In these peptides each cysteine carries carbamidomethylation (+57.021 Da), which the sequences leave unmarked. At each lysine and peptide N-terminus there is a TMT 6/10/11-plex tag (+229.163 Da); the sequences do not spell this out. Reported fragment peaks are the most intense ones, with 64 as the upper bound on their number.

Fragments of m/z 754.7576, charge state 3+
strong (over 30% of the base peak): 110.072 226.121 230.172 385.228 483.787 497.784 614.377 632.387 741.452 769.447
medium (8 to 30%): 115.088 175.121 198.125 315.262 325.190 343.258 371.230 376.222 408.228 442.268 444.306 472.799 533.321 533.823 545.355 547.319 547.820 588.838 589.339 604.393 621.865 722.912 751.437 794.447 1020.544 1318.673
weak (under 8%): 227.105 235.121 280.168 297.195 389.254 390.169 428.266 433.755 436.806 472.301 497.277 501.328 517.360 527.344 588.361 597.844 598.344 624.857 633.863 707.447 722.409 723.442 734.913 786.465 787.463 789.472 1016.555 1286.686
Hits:
* IEKDPSNPEYIETLR	90%
Molecular formula: C95[13C]8H166N22[15N]2O32; Explained intensity: 19%; Backbone bonds with an ion: 7 of 14; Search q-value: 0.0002; From protein: Stage 0 sporulation protein A homolog (Dhaf_4050, B8FT44); Protein positions: 205-219; Protein's organism: Desulfitobacterium hafniense
What each peak is: 175.121: y1, 230.172: whole tag, 315.262: a1, 343.258: b1, 389.254: y3, 444.306: a2, 472.301: b2, 472.799: b4++, 621.865: b7++, 734.913: b9++, 794.447: y6, 1020.544: y8, 1318.673: y11

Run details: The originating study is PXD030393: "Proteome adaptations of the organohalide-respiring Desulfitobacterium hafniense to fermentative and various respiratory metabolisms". Sample organism: Desulfitobacterium hafniense DCB-2. Sample details: strain: DCB-2; material: cells; extract: OFF-Gel peptide fraction; fraction: 01. Digested with trypsin. Precursors were fragmented using HCD; instrument: Orbitrap Fusion Lumos.